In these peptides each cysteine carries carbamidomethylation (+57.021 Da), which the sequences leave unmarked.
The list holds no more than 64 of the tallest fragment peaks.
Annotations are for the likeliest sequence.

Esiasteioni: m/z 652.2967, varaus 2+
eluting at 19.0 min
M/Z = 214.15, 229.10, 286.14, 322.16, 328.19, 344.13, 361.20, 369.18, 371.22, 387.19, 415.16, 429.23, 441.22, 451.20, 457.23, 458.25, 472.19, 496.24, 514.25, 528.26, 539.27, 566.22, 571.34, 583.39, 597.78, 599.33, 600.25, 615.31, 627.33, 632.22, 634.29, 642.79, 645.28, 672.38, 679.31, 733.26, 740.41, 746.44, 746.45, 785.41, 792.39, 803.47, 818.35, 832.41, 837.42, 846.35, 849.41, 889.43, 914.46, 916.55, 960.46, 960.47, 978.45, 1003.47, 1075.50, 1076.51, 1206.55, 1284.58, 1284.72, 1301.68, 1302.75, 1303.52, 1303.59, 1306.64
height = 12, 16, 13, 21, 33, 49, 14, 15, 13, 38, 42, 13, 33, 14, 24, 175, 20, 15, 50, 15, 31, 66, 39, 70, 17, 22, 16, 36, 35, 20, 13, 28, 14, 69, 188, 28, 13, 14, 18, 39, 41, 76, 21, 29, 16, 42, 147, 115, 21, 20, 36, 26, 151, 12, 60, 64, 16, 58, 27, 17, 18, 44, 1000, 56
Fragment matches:
| m/z | ion |
|---|---|
| 229.10 | b2+ |
| 328.19 | y5-NH3++ |
| 344.13 | b3+ |
| 361.20 | y2+ |
| 415.16 | b4+ |
| 441.22 | y3-NH3+ |
| 458.25 | y3+ |
| 472.19 | b5+ |
| 571.34 | y4+ |
| 632.22 | b6+ |
| 672.38 | y5+ |
| 733.26 | b7+ |
| 818.35 | a8+ |
| 832.41 | y6+ |
| 846.35 | b8+ |
| 889.43 | y7+ |
| 960.47 | y8+ |
| 1075.50 | y9+ |
| 1076.51 | y9+ isotope |
| 1303.59 | precursor+ |
Candidate sequences: {"PMDAGCTIPWR": 0.99}
Modifications: only the fixed ones
Monoisotopic mass: 1302.5849 Da
Share of listed intensity explained: 54%
Cleavages seen: 8 of 10
Source protein: Dihydroorotase (pyrC, B2UP66)
Residues: 321-331
Protein's organism: Akkermansia muciniphila
Neutral mass: 1302.579 Da
Termini: one end was not made by the enzyme

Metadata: The sample originates from Akkermansia muciniphila ATCC BAA-835. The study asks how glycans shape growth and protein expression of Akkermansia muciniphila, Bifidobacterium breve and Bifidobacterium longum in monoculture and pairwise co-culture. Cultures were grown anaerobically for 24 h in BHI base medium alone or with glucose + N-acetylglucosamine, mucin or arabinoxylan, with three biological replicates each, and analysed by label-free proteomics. Sample details: strain: ATCC BAA-835; treatment: monoculture; medium: BHI base medium; material: cell pellet; time: 24 h. Peptides were generated by digestion with trypsin. Acquisition instrument: timsTOF Pro.